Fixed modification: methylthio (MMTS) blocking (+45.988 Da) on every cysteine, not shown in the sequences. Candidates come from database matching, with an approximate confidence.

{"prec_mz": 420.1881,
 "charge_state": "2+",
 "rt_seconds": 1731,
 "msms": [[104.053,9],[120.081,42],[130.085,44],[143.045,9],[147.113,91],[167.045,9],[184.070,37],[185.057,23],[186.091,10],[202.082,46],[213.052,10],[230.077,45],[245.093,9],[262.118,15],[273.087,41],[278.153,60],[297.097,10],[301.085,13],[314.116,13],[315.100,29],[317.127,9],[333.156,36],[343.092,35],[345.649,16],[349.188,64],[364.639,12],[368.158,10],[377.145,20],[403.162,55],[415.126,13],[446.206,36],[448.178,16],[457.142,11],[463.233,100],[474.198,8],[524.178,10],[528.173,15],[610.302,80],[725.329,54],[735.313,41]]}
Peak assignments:
- y1 +K, 147.113
- y2 +M, 278.153
- y3 +A, 349.188
- y4 +N, 463.233
- y5 +F, 610.302
- y6 +D, 725.329
- b2 +ND, 230.077
- b3 +F, 377.145
- y1-NH3, 130.085
- y4-NH3, 446.206
- b2-NH3, 213.052
- a2, 202.082
- int FN, 262.118
- int NAM, 317.127
- int FNA, 333.156
- immonium M, 104.053
- immonium F, 120.081
Candidate: NDFNAMK
How sure: very strong, 99%
Modified residues: none | Chemical formula: C35H54N10O12S | Intensity explained: 63% | Backbone bonds with an ion: 6 of 6 | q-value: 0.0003

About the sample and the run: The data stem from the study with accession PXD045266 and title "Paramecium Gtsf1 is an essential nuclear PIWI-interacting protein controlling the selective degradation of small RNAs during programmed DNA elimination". In terms of species, the sample is from Paramecium triaurelia. Sample details: strain: 51; material: whole cells; time: about 1.5 h before onset of autogamy; extract: anti-FLAG immunoprecipitation. Digestion enzyme: trypsin. The instrument in this experiment was LTQ Orbitrap Elite.